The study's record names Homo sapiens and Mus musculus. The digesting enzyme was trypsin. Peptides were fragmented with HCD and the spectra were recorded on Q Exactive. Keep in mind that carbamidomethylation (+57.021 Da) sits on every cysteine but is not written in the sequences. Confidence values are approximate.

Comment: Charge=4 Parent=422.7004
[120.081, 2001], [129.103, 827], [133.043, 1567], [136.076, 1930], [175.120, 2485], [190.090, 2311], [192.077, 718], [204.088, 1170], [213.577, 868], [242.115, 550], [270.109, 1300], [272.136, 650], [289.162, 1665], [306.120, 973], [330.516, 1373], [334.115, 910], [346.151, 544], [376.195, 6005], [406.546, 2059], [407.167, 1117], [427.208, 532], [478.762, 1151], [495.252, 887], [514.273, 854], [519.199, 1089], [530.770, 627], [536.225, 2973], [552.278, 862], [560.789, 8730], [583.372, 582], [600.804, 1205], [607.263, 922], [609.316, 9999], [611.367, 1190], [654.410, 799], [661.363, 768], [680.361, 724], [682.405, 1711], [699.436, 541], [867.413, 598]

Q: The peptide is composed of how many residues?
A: Residue count: 14.

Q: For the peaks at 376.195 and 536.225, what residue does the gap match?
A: Difference 160.030, in line with cysteine (C) with carbamidomethylation (residue mass 160.031).

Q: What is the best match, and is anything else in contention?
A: M[Oxidation]DAHPPRLFACSNR, 0.99

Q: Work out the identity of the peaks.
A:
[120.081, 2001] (imm F), [129.103, 827] (unknown), [133.043, 1567] (imm C(cam)), [136.076, 1930] (unknown), [175.120, 2485] (y1), [190.090, 2311] (unknown), [192.077, 718] (unknown), [204.088, 1170] (unknown), [213.577, 868] (unknown), [242.115, 550] (unknown), [270.109, 1300] (b3-CH4SO), [272.136, 650] (y2-NH3), [289.162, 1665] (y2), [306.120, 973] (unknown), [330.516, 1373] (unknown), [334.115, 910] (unknown), [346.151, 544] (unknown), [376.195, 6005] (y3), [406.546, 2059] (y10³⁺), [407.167, 1117] (b4-CH4SO), [427.208, 532] (unknown), [478.762, 1151] (unknown), [495.252, 887] (unknown), [514.273, 854] (unknown), [519.199, 1089] (y4-NH3), [530.770, 627] (unknown), [536.225, 2973] (y4), [552.278, 862] (y9-NH3²⁺), [560.789, 8730] (y9²⁺), [583.372, 582] (unknown), [600.804, 1205] (y10-NH3²⁺), [607.263, 922] (y5), [609.316, 9999] (y10²⁺), [611.367, 1190] (int PPRLF), [654.410, 799] (unknown), [661.363, 768] (unknown), [680.361, 724] (unknown), [682.405, 1711] (int PPRLFA), [699.436, 541] (unknown), [867.413, 598] (y7)

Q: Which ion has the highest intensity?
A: The ion y10²⁺ gives the peak at m/z 609.316; it corresponds to the last 10 residues (PPRLFACSNR), charge 2+.

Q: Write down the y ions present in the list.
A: y1, y2, y3, y4, y5, y7, y9 and y10.

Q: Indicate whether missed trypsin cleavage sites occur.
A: 1; cleavage was missed after R7.

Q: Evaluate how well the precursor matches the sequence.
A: The computed m/z is 422.7002; the error is therefore +0.4 ppm.